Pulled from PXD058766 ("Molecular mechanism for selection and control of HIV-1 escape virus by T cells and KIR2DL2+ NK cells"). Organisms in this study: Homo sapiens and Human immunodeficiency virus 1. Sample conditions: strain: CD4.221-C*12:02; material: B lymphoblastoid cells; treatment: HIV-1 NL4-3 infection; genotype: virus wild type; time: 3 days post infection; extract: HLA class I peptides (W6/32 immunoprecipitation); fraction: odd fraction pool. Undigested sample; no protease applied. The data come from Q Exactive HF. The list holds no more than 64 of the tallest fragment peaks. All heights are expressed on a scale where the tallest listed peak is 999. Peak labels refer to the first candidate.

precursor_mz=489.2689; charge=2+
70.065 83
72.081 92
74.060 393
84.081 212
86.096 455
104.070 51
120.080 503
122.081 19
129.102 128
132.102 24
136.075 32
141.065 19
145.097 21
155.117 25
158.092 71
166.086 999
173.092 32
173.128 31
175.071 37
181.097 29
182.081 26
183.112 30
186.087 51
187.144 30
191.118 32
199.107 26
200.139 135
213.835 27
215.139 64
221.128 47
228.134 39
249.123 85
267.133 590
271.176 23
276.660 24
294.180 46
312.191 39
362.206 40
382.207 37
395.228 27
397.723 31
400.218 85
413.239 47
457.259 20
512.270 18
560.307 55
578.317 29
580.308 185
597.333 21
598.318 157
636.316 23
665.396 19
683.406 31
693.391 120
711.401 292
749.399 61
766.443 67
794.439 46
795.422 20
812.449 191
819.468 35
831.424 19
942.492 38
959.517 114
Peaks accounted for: imm(P) at 70.065, imm(T) at 74.060, imm(K-NH3) at 84.081, imm(L/I) at 86.096, imm(F) at 120.080, y(1) at 166.086, int. PT-H2O at 181.097, b(2)-NH3 at 183.112, int. TL-CO at 187.144, int. PT at 199.107, b(2) at 200.139, int. TL at 215.139, y(2)-H2O at 249.123, y(2) at 267.133, b(3) at 271.176, int. PTL-H2O at 294.180, int. PTL at 312.191, y(3)-H2O at 362.206, b(4)-H2O at 382.207, b(8)-H2O 2+ at 397.723, b(4) at 400.218, int. PTLT at 413.239, y(5)-H2O at 560.307, y(5) at 578.317, b(6)-H2O at 580.308, b(6) at 598.318, a(7) at 683.406, b(7)-H2O at 693.391, b(7) at 711.401, b(8)-H2O at 794.439, b(8)-NH3 at 795.422, b(8) at 812.449, y(8)-H2O at 831.424
Potential peptides: {"KAAEPTLTF": "confident"}
Formula: C45H72N10O14 | Theoretical neutral mass: 976.5229 Da | Precursor mass error: +0.3 ppm | Matched intensity: 80% | Bond coverage: 6 of 8 | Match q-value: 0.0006 | Protein match: DNA-directed RNA polymerase, mitochondrial (POLRMT, O00411) | Protein's organism: Homo sapiens | Neutral mass: 976.523 Da